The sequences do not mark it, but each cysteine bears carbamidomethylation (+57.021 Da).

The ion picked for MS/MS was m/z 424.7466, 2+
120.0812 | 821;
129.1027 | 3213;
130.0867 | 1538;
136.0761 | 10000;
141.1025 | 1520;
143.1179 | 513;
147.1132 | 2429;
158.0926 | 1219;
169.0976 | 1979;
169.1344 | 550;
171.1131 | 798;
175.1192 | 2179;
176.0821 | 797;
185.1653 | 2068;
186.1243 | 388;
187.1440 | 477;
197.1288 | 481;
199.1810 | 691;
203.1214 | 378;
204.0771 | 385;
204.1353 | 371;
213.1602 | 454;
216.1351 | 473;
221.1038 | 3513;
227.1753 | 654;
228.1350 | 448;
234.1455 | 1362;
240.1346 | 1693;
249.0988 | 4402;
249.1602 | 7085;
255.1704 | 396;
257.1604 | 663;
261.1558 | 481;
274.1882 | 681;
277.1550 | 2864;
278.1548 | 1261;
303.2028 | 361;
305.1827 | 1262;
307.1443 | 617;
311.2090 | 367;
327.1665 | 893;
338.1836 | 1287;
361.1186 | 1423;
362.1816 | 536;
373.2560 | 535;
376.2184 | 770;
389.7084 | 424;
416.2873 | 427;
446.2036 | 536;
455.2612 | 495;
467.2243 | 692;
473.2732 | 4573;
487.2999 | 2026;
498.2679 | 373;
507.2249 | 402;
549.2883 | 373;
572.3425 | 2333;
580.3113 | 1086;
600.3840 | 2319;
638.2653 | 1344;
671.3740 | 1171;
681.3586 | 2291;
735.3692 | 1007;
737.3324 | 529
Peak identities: 147.1132: y1 +K; 234.1455: y2 +S; 305.1827: y3 +A; 572.3425: y6 +VPA; 277.1550: b2 +YL; 473.2732: b4 +VP; 129.1027: y1-H2O; 130.0867: y1-NH3; 216.1351: y2-H2O; 228.1350: y5-H2O++; 249.1602: a2; 240.1346: int(PAA); 327.1665: int(PAAS); 136.0761: Y immonium
Best candidate: YLVPAASK, 99%
Backbone bonds with an ion: 5 of 7; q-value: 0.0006; Precursor neutral mass: 847.479 Da; Order not shown by the fragments: Y1-L2, V3-P4

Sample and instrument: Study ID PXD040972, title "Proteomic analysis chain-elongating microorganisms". Experimental condition: organism: Clostridium kluyveri-dominated enrichment culture; material: cell pellet; medium: mineral medium. Cleaved with trypsin. Precursors were fragmented using HCD; instrument: Q Exactive.